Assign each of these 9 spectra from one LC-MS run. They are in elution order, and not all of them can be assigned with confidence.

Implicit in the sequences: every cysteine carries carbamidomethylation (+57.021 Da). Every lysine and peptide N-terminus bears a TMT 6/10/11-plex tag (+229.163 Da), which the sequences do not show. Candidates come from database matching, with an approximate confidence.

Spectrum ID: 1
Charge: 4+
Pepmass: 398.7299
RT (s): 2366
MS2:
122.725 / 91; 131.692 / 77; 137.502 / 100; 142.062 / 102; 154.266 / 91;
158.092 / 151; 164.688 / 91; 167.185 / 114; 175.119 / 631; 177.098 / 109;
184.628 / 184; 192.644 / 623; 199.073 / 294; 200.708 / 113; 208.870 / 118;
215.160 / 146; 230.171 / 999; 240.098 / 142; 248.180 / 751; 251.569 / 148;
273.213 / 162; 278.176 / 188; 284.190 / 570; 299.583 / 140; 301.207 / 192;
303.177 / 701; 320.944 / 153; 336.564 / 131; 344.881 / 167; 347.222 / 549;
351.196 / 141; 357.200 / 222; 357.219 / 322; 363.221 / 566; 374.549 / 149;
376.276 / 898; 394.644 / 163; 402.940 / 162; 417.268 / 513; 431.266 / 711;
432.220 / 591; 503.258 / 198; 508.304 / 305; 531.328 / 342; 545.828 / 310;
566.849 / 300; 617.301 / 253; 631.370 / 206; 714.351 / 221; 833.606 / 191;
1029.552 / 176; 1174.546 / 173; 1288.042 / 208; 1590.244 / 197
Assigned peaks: no assignments
Putative peptide: unknown

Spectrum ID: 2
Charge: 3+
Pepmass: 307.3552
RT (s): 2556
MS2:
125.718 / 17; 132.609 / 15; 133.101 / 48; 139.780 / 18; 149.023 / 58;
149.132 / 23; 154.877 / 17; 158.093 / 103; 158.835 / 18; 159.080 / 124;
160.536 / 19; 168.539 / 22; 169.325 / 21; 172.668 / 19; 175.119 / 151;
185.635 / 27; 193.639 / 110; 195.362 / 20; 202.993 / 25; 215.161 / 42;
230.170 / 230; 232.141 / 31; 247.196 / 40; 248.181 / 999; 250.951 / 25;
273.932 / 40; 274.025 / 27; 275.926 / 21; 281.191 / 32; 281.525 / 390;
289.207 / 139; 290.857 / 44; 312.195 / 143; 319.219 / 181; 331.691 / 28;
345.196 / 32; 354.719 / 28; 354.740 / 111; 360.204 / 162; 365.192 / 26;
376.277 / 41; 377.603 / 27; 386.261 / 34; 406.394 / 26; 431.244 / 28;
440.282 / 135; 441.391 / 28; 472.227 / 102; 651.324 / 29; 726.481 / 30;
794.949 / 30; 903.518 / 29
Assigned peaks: no assignments
Putative peptide: none found

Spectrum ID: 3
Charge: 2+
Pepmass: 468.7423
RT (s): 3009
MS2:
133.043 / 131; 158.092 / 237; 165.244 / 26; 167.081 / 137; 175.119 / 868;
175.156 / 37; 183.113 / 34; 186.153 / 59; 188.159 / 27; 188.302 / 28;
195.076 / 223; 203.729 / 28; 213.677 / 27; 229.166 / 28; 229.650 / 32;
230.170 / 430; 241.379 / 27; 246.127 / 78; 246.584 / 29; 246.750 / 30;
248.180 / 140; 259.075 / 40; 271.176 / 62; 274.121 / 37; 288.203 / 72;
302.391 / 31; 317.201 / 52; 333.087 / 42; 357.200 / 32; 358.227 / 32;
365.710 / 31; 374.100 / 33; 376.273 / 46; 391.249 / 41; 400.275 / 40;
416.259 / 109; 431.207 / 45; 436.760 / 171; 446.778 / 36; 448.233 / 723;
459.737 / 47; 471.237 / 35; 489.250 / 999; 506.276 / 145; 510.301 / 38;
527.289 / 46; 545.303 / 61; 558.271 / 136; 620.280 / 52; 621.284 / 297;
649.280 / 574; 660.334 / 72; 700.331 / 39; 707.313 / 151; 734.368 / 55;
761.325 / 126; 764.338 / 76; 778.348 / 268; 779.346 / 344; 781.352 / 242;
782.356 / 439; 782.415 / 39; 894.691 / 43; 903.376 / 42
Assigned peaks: no assignments
Putative peptide: unidentified

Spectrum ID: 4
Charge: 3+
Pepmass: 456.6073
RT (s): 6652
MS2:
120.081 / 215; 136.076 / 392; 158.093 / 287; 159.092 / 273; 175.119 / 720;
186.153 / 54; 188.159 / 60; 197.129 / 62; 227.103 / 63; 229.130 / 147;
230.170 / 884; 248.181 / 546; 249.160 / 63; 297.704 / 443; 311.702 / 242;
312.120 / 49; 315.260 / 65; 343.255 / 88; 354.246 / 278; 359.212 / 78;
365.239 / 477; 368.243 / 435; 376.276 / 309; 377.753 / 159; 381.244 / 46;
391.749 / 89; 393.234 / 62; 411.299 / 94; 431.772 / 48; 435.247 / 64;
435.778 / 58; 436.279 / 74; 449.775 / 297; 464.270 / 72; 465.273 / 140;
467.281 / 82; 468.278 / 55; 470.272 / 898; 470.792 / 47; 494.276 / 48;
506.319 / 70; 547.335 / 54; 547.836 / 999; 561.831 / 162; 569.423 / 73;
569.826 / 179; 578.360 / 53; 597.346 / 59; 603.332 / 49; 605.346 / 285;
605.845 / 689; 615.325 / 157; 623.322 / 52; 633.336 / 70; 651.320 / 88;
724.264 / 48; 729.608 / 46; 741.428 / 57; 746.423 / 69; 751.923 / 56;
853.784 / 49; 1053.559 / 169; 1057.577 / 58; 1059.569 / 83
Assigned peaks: no assignments
Putative peptide: not identified

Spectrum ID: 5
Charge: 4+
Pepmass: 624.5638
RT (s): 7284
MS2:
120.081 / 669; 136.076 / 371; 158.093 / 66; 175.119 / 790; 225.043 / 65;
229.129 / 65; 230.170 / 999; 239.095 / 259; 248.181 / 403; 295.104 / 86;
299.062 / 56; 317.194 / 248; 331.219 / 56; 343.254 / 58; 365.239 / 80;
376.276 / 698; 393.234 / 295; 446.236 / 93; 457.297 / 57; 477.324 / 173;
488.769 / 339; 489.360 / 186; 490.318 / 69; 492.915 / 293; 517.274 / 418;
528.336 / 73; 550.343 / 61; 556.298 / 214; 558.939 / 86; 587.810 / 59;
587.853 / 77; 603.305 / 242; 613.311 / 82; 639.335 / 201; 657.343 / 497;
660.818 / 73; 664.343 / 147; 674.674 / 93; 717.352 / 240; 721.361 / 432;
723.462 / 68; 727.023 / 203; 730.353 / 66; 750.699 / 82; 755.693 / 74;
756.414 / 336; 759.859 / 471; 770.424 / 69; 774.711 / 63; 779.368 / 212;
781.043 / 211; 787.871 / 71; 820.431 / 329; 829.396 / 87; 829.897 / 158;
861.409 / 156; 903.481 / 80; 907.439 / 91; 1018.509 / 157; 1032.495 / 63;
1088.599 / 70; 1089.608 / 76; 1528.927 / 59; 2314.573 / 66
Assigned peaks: no assignments
Putative peptide: no confident match

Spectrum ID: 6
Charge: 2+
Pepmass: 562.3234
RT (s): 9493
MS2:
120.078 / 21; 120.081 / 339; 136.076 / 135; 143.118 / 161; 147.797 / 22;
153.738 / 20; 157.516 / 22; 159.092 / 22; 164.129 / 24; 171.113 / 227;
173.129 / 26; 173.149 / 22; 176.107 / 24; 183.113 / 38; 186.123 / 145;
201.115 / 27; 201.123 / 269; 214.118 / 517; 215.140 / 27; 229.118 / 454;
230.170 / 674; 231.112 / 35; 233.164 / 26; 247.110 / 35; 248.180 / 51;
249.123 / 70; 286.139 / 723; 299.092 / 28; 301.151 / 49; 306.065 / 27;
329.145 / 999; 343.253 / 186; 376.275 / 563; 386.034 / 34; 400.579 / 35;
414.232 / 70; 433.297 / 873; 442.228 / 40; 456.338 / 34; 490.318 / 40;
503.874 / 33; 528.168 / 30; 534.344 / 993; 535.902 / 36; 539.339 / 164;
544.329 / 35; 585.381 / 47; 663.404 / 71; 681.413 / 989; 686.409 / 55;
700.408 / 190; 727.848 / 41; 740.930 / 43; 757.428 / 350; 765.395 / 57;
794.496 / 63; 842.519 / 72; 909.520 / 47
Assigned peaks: no assignments
Putative peptide: unknown

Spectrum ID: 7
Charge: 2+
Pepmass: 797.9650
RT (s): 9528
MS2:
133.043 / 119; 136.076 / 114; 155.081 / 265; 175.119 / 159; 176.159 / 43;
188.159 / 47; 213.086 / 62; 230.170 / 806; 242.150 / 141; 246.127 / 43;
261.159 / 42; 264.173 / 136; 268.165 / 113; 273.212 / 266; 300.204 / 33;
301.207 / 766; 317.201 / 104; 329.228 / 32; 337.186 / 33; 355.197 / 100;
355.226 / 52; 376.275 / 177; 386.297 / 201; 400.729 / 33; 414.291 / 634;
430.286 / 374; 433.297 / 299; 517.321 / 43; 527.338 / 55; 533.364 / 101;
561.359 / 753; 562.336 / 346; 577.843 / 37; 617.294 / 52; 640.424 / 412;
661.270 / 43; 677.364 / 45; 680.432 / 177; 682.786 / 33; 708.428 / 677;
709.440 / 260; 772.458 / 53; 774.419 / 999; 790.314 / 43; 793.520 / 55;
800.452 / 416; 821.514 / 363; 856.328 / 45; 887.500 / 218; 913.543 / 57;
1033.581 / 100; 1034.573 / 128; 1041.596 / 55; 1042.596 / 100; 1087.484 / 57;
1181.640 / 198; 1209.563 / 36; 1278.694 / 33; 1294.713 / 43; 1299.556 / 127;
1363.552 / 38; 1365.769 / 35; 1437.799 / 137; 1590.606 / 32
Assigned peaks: no assignments
Putative peptide: no peptide assigned

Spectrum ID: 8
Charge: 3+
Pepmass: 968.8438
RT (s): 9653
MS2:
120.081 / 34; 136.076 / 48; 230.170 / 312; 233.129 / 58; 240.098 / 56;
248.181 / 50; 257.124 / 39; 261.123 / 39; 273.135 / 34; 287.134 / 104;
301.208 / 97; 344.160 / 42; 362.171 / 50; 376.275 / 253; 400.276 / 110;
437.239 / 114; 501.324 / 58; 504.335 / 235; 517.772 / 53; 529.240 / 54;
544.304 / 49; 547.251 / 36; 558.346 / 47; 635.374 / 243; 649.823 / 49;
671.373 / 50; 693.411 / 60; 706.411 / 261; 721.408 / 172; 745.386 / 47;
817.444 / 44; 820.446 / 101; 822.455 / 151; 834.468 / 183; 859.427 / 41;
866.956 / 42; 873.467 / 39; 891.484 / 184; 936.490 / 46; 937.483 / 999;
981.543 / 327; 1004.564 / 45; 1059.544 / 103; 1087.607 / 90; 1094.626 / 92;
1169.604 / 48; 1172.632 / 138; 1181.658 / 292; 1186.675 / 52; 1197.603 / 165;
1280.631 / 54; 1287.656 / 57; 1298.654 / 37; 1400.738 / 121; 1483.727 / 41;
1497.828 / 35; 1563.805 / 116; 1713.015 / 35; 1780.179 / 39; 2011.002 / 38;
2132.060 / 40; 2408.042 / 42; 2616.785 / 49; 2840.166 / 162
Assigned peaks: y7 at 745.39, y8 at 859.43, y10 at 1059.54, y11 at 1172.63, y12 at 1287.66, y13 at 1400.74, y14 at 1563.81, b6 at 820.45, b7 at 891.48, b8 at 1004.56, b11(2+) at 671.37, b14(2+) at 866.96, b7-18 at 873.47, b9-18 at 1087.61, b10-18 at 1186.68, imm(Y) at 136.08, intact tag at 230.17
Putative peptide: SMIASTAITVHYLDLSLNPSGEVTR
P(correct): 90%

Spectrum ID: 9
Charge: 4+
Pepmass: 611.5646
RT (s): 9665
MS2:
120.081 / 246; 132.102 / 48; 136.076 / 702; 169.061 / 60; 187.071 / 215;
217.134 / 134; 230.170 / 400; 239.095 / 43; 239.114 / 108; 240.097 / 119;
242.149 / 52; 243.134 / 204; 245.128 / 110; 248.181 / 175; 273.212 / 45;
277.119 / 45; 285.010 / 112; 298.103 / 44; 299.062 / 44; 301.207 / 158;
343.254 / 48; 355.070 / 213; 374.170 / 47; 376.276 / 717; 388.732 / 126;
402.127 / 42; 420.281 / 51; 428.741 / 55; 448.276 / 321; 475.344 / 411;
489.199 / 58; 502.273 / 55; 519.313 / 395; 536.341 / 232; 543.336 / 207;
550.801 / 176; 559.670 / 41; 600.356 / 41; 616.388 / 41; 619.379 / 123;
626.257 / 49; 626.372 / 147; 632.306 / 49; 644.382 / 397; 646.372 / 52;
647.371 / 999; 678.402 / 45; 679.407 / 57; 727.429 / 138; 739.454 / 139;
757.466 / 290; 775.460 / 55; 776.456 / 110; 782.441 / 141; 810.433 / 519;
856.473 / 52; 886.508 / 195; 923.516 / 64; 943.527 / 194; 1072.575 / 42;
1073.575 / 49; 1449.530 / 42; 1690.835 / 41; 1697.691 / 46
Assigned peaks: no assignments
Putative peptide: no peptide assigned

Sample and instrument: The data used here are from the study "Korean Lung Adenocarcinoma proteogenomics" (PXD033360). Organism: Homo sapiens. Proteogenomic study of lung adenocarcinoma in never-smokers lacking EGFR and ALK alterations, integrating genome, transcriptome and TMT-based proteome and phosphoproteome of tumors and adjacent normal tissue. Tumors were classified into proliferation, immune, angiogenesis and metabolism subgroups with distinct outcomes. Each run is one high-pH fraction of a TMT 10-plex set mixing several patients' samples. Conditions of this sample: material: lung tissue; clinical group: never-smoker lung adenocarcinoma without EGFR or ALK alteration; extract: tryptic peptides, high-pH reversed-phase fraction, global proteome; fraction: 12. Proteolysis was carried out with trypsin. The spectra come from Q Exactive, and fragmentation was by HCD.